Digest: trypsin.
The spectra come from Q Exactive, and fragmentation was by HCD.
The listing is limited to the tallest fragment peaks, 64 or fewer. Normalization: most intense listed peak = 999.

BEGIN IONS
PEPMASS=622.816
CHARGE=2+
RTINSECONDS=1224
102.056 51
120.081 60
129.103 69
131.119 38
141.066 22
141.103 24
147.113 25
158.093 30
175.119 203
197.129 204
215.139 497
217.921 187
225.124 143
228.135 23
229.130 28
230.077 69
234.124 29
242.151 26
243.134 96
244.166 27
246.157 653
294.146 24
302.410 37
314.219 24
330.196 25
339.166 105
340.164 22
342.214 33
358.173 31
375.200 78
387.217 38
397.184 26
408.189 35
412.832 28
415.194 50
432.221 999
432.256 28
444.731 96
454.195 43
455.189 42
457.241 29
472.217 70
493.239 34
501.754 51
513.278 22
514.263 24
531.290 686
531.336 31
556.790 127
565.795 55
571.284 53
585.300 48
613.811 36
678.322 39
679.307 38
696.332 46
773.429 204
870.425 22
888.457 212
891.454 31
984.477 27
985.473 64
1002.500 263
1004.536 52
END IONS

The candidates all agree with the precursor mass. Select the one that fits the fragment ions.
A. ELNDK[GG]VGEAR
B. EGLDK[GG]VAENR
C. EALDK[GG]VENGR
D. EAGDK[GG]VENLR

A; ELNDK[GG]VGEAR.

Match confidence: 0.99
Interpreted peaks: 102.056: a_1; 158.093: y_1-NH3; 175.119: y_1; 215.139: a_2; 225.124: b_2-H2O; 228.135: int. LN; 229.130: y_2-NH3; 230.077: int. ND; 243.134: b_2; 246.157: y_2; 314.219: int. K[GG]V-CO; 339.166: b_3-H2O; 342.214: int. K[GG]V; 358.173: y_3-NH3; 375.200: y_3; 387.217: y_6²⁺; 415.194: y_4-NH3; 432.221: y_4; 444.731: y_7²⁺; 454.195: b_4-H2O; 457.241: int. DK[GG]V; 472.217: int. NDK[GG]; 493.239: y_8-NH3²⁺; 501.754: y_8²⁺; 513.278: y_5-H2O; 514.263: y_5-NH3; 531.290: y_5; 571.284: int. NDK[GG]V; 585.300: int. LNDK[GG]; 613.811: precursor-H2O²⁺; 696.332: b_5-H2O; 773.429: y_6; 870.425: b_7; 888.457: y_7; 985.473: y_8-NH3; 1002.500: y_8